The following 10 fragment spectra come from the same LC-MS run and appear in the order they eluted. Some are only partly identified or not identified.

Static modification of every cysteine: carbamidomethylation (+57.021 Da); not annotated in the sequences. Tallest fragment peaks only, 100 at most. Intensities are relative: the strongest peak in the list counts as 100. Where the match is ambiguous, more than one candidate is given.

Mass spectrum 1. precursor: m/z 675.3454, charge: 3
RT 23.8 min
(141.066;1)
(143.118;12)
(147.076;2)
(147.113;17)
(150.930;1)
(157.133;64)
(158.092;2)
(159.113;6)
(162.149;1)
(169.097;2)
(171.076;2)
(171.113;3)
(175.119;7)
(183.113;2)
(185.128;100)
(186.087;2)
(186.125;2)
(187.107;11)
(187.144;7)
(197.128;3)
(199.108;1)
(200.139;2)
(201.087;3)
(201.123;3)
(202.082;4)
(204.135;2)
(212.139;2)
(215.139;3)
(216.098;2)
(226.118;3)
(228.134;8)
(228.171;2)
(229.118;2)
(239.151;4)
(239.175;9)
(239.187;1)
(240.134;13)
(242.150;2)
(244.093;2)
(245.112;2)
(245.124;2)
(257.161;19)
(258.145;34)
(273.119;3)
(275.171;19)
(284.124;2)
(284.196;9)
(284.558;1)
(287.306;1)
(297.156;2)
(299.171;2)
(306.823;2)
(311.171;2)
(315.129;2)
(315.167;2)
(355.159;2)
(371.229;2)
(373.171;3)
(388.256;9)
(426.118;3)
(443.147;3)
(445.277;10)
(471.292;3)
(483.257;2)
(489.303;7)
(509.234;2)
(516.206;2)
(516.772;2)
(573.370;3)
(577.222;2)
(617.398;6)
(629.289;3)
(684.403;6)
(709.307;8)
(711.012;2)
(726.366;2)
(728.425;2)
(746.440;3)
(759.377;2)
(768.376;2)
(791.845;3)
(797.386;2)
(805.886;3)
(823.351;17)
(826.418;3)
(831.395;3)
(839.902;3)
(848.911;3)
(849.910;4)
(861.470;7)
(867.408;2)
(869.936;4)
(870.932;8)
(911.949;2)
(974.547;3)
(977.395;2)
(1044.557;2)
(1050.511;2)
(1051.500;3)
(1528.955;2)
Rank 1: no confident match

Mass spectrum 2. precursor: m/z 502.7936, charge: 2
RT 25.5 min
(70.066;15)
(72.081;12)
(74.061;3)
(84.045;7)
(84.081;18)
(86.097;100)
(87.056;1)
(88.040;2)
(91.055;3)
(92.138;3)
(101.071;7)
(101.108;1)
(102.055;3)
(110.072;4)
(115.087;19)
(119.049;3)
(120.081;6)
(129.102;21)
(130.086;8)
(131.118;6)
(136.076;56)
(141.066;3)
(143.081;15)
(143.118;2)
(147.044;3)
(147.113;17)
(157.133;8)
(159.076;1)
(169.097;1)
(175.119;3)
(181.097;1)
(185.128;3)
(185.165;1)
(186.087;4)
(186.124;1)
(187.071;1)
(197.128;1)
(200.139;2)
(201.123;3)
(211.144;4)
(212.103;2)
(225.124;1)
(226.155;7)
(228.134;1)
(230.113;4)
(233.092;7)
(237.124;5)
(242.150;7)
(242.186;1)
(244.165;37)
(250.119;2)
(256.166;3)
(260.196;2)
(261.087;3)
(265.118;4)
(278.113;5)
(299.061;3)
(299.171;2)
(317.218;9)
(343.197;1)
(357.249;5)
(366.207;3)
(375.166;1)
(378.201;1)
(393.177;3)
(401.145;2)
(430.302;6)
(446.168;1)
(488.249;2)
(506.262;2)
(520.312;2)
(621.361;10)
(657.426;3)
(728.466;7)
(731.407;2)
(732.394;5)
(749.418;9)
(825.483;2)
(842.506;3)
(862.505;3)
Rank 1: no peptide assigned

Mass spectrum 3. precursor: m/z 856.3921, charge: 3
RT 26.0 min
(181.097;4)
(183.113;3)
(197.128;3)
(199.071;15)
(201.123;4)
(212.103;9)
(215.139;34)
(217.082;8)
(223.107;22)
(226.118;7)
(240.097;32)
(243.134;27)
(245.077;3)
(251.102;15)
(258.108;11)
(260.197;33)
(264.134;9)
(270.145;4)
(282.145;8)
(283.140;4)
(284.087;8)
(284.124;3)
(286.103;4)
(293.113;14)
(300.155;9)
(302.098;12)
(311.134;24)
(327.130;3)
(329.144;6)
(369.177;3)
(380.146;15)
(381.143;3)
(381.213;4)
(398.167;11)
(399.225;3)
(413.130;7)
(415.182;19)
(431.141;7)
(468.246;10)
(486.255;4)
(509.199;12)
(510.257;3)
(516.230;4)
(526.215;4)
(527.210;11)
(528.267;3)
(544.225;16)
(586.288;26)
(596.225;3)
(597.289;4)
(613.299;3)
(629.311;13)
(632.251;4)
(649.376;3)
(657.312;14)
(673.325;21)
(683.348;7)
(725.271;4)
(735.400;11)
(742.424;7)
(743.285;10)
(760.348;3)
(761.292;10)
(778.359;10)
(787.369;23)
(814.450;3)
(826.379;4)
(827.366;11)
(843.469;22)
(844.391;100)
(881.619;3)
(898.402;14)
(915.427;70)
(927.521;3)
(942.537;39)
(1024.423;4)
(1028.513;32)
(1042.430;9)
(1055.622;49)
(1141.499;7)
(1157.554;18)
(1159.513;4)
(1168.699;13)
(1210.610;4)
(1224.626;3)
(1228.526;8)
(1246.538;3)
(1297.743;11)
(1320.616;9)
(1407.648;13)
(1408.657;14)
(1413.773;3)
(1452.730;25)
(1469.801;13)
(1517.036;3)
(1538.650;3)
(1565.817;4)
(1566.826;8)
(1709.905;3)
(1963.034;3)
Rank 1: none found

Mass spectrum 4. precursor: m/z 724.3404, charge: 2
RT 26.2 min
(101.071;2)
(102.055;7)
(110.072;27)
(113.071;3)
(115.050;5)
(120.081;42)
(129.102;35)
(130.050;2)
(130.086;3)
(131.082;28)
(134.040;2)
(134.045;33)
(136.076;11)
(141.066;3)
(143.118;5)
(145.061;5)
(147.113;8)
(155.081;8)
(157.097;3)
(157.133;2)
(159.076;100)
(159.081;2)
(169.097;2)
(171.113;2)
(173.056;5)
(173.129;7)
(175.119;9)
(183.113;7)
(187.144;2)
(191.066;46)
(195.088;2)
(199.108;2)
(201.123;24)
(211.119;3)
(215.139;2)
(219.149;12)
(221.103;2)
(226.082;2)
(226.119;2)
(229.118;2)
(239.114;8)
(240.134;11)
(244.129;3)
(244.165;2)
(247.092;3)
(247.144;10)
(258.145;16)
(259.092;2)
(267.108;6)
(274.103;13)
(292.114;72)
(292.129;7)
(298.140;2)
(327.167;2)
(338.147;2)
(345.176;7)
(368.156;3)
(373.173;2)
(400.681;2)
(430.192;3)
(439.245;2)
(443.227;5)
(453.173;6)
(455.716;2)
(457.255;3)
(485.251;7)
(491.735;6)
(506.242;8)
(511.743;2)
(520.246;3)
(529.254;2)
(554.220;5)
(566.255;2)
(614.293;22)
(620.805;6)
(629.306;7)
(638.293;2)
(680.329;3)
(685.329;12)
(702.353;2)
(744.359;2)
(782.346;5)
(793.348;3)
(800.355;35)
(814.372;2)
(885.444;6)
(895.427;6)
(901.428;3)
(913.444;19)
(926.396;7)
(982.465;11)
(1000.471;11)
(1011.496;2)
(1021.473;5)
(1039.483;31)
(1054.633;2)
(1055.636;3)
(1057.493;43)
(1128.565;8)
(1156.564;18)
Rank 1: not identified

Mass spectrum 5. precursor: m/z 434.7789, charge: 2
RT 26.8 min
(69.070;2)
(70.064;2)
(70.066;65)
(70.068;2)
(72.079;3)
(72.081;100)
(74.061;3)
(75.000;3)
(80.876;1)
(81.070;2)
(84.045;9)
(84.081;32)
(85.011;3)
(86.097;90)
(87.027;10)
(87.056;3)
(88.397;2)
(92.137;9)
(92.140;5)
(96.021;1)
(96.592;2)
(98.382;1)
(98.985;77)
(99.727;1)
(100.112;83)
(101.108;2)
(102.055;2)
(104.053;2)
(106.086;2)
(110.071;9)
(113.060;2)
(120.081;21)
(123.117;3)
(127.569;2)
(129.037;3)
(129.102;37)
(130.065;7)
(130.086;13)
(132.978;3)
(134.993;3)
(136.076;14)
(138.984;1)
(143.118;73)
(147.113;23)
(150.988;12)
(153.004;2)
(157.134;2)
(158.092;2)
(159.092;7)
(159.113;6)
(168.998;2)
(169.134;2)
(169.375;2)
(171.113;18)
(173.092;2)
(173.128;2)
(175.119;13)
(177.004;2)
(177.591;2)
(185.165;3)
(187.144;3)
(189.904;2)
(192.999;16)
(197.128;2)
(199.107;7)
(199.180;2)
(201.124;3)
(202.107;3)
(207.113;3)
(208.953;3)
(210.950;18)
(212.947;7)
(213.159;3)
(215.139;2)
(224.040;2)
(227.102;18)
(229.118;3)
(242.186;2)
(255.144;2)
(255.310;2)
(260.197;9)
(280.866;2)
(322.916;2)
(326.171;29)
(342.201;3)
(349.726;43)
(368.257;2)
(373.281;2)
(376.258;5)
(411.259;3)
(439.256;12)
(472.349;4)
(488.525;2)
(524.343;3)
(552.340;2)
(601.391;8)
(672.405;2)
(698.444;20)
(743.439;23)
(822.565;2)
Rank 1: AVPEVLLK
Match probability: 95%
Could also be: n/a
Theoretical neutral mass: 867.5430 Da
Bond coverage: 6 of 7
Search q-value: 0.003
Taxon: Roseburia intestinalis
Annotated peaks: [(72.08, "immonium V"), (86.10, "immonium L/I"), (143.12, "a2"), (70.07, "immonium P"), (349.73, "y6²⁺"), (129.10, "y1-H2O"), (84.08, "immonium K-NH3"), (326.17, "internal VPE"), (147.11, "y1"), (698.44, "y6"), (227.10, "internal PE"), (171.11, "b2"), (130.09, "y1-NH3"), (439.26, "internal PEVL"), (260.20, "y2"), (84.05, "immonium E-H2O"), (601.39, "y5"), (199.11, "internal PE-CO"), (472.35, "y4"), (185.17, "internal VL-CO"), (229.12, "internal EV"), (342.20, "internal EVL"), (213.16, "internal VL"), (201.12, "internal EV-CO"), (552.34, "internal PEVLL"), (102.06, "immonium E"), (197.13, "internal VP"), (373.28, "y3"), (242.19, "y2-H2O"), (101.11, "immonium K"), (169.13, "internal VP-CO")]

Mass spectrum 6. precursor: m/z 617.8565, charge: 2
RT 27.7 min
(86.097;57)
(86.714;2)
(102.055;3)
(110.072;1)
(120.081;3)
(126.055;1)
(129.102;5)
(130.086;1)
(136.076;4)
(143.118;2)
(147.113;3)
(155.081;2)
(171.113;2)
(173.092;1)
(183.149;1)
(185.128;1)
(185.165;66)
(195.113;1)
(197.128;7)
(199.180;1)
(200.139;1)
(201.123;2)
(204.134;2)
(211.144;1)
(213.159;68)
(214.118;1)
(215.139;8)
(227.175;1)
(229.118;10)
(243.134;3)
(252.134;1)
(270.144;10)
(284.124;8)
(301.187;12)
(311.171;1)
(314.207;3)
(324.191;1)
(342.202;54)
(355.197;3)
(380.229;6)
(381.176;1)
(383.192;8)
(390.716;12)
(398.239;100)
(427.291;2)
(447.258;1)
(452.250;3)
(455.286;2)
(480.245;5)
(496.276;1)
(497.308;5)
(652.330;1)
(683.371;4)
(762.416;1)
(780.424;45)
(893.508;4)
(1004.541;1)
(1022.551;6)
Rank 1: unassigned

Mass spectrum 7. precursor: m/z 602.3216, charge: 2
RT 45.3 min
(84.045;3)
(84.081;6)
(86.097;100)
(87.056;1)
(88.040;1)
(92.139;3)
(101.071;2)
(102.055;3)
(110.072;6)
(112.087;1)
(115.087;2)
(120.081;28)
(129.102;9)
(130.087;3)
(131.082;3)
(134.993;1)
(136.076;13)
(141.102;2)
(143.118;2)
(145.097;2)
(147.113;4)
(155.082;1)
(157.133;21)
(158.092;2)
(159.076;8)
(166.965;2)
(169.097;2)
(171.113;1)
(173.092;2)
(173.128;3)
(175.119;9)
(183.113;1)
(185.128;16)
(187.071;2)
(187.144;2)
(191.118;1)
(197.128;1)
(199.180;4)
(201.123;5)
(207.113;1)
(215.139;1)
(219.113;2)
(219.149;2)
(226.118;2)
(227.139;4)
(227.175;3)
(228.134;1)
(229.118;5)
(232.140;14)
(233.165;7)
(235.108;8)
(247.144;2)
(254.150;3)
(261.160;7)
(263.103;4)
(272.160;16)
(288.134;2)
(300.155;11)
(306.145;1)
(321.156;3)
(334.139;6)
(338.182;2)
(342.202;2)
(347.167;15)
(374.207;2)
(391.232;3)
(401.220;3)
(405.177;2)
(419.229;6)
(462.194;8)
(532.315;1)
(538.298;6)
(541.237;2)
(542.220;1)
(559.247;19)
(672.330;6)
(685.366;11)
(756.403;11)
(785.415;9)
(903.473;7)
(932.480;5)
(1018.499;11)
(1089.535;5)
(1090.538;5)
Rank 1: no reliable match

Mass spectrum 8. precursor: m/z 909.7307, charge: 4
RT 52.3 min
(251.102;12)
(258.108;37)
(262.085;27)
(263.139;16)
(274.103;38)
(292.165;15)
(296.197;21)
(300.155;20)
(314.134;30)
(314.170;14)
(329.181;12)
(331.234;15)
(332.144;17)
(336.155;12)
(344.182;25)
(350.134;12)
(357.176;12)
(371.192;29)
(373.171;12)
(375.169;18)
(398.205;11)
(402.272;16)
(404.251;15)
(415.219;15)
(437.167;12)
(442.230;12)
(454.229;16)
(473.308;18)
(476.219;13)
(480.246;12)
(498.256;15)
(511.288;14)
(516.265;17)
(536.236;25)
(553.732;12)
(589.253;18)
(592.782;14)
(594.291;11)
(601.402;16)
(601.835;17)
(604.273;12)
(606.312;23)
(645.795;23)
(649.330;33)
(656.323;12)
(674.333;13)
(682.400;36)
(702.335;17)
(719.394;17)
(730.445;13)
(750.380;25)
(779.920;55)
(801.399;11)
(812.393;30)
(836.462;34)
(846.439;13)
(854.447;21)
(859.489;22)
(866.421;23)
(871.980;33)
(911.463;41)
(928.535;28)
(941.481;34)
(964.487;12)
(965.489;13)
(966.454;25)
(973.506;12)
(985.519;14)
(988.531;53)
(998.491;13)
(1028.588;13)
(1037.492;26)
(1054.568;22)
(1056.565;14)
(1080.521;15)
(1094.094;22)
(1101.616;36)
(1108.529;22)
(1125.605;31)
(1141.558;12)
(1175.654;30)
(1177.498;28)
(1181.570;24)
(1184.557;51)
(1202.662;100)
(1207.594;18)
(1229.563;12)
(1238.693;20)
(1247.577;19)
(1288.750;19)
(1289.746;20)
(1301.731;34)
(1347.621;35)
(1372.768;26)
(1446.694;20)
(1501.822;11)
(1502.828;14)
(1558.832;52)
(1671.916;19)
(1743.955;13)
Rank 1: not identified

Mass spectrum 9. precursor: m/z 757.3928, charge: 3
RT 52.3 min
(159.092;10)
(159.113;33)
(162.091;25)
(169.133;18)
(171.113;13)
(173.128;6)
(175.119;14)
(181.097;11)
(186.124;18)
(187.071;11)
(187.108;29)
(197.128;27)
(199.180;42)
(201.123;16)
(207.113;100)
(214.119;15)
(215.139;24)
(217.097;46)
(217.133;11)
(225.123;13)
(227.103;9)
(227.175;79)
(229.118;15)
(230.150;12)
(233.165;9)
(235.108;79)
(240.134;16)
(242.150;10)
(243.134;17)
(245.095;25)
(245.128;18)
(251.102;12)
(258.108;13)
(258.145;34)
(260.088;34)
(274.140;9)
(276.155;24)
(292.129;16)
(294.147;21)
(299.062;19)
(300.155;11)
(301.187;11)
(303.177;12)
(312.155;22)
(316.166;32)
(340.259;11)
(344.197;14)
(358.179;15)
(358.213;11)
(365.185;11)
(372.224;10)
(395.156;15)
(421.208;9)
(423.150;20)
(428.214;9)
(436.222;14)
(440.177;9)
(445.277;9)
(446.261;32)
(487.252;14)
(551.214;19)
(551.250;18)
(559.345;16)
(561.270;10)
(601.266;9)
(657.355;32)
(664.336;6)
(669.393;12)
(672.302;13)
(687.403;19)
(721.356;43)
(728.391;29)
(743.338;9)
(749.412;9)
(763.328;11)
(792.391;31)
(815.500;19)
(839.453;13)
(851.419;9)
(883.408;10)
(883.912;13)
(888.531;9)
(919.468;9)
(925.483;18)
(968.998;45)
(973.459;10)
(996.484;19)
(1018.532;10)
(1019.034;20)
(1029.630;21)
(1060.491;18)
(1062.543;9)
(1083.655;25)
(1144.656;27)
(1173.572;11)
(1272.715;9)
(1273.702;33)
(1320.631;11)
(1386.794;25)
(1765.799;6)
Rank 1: none found

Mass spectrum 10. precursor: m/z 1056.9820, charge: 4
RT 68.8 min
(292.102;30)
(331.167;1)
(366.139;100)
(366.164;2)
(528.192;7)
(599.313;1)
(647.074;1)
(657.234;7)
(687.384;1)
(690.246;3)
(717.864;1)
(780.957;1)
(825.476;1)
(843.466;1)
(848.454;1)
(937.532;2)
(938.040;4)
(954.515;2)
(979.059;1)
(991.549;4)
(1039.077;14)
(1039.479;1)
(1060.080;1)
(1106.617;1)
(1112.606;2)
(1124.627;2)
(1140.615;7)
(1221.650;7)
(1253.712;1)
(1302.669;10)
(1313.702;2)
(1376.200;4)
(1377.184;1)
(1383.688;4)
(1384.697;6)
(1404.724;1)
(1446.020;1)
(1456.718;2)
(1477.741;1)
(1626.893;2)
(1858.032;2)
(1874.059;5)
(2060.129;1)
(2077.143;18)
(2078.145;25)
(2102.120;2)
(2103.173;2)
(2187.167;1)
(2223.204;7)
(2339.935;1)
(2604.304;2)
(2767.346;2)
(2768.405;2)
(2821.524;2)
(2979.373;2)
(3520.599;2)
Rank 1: no peptide assigned

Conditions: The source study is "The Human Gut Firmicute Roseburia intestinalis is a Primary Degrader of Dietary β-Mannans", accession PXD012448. Organism of origin: Roseburia intestinalis L1-82. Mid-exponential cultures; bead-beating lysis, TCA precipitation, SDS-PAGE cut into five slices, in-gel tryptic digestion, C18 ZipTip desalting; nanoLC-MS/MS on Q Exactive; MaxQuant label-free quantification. Recorded for this sample: strain: L1-82; genome: PRJNA30005; medium: YCFA with 0.5% acetylated galactoglucomannan; time: mid-exponential phase. Enzymatic digestion was performed using trypsin. Spectra were recorded on Q Exactive using HCD fragmentation.